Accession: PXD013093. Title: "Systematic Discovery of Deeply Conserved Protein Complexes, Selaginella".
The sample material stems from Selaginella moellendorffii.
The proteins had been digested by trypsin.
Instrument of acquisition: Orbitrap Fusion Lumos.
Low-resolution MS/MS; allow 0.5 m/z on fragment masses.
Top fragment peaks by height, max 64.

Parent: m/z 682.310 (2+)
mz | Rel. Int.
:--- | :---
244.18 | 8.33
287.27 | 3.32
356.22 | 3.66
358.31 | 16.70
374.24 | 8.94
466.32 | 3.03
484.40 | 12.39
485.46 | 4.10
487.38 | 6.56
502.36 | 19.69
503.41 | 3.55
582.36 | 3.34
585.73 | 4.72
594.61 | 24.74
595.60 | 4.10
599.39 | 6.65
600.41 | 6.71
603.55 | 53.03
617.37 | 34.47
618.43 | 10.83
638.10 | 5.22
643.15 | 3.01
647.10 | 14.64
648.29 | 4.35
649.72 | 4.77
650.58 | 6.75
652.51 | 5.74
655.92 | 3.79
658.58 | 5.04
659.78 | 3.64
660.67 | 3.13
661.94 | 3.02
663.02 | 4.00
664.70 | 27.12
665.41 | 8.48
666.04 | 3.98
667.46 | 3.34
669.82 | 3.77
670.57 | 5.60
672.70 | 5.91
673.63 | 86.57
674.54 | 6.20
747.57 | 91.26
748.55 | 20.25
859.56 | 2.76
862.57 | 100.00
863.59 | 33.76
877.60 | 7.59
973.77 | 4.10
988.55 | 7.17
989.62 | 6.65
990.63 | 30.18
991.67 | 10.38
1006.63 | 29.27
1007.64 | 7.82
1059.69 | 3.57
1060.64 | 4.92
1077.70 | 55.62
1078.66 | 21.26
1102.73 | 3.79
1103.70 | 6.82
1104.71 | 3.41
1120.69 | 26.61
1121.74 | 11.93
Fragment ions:
* 244.18 = y2 +PK
* 358.31 = y3 +N
* 487.38 = y4 +E
* 650.58 = y5 +Y
* 747.57 = y6 +P
* 862.57 = y7 +D
* 990.63 = y8 +Q
* 1077.70 = y9 +S
* 603.55 = y10(2+) +Q
* 647.10 = y11(2+) +S
* 287.27 = b3 +ASQ
* 374.24 = b4 +S
* 502.36 = b5 +Q
* 617.37 = b6 +D
* 877.60 = b8 +PY
* 1006.63 = b9 +E
* 1120.69 = b10 +N
* 1059.69 = y9-H2O
* 1060.64 = y9-NH3
* 594.61 = y10-H2O(2+)
* 356.22 = b4-H2O
* 484.40 = b5-H2O
* 599.39 = b6-H2O
* 600.41 = b6-NH3
* 859.56 = b8-H2O
* 988.55 = b9-H2O
* 1102.73 = b10-H2O
* 1103.70 = b10-NH3
* 673.63 = prec-H2O(2+)
* 503.41 = b5 M+1
* 618.43 = b6 M+1
* 748.55 = y6 M+1
* 863.59 = y7 M+1
* 991.67 = y8 M+1
* 1007.64 = b9 M+1
* 1078.66 = y9 M+1
* 1104.71 = b10-NH3 M+1
* 1121.74 = b10 M+1
Interpretation: ASQSQDPYENPK (99%)
Chemical formula: C57H86N16O23
Explained intensity: 85%
Cleavages seen: 10 of 11
Order not shown by the fragments: P11-K12